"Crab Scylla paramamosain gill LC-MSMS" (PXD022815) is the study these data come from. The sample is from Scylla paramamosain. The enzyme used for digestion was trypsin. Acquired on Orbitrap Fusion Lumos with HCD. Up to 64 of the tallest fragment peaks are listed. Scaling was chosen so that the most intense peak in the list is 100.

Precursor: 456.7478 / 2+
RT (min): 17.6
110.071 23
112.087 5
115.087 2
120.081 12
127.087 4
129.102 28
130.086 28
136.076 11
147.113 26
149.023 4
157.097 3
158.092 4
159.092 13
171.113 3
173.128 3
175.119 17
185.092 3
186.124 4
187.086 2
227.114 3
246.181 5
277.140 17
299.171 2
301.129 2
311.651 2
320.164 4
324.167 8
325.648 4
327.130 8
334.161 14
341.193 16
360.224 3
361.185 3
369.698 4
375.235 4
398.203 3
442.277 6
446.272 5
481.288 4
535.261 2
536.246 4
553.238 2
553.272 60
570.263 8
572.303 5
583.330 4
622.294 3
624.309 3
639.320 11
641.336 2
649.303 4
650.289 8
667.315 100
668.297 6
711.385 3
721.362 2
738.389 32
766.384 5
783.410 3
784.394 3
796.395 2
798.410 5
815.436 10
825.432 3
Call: PSRPDNVK, confident
Calculated monoisotopic mass: 911.4825 Da
Cleavages seen: 6 of 7
Peptide ends: one end was not made by the enzyme
Ion assignments: 112.09 = R-NH3 immonium, 129.10 = y1-H2O, 130.09 = y1-NH3, 147.11 = y1, 157.10 = a2, 185.09 = b2, 246.18 = y2, 277.14 = b5^2, 324.17 = b3-NH3, 325.65 = b6-NH3^2, 327.13 = internal PDN, 334.16 = b6^2, 341.19 = b3, 360.22 = y3, 535.26 = b5-H2O, 536.25 = b5-NH3, 553.27 = b5, 572.30 = y5, 639.32 = a6, 649.30 = b6-H2O, 650.29 = b6-NH3, 667.32 = b6, 711.39 = y6-NH3, 738.39 = a7, 766.38 = b7, 798.41 = y7-NH3, 815.44 = y7